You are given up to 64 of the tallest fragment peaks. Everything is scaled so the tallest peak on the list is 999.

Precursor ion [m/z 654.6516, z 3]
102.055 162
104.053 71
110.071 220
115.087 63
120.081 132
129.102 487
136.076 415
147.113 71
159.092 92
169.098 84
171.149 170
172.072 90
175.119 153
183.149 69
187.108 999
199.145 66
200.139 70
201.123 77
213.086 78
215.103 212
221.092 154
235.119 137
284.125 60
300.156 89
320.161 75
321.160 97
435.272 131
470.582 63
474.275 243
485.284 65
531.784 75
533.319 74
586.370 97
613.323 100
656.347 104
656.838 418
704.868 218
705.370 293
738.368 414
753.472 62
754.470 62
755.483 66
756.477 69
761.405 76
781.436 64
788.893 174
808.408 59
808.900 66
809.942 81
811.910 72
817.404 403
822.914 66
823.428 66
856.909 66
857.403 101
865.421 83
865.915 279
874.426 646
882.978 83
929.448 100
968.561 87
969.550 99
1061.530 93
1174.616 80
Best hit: DVNGTYSYDQIRDLFR
Estimated confidence: 99%
Elemental formula: C86H128N24O29 | Calculated mass: 1960.9279 Da | Matched intensity: 51% | Bonds covered: 10 of 15 | Taxon: Akkermansia muciniphila | Observed mass: 1960.933 Da
Peak annotations:
- 187.108: a2
- 874.426: y14(2+)
- 656.838: y10(2+)
- 136.076: Y immonium
- 738.368: y11(2+)
- 817.404: y13(2+)
- 865.915: y14-NH3(2+)
- 474.275: y7(2+)
- 215.103: b2
- 788.893: y12(2+)
- 175.119: y1
- 120.081: F immonium
- 435.272: y3
- 613.323: y9(2+)
- 172.072: int(NG)
- 865.421: y14-H2O(2+)
- 531.784: y8(2+)

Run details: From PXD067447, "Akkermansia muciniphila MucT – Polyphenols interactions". The sample was taken from Akkermansia muciniphila ATCC BAA-835. Conditions of this sample: strain: MucT (ATCC BAA-835); material: cells; medium: basal medium; treatment: vehicle control; time: 21 h. The peptides come from proteins digested with trypsin. Peptides were fragmented with HCD and the spectra were recorded on Orbitrap Exploris 480.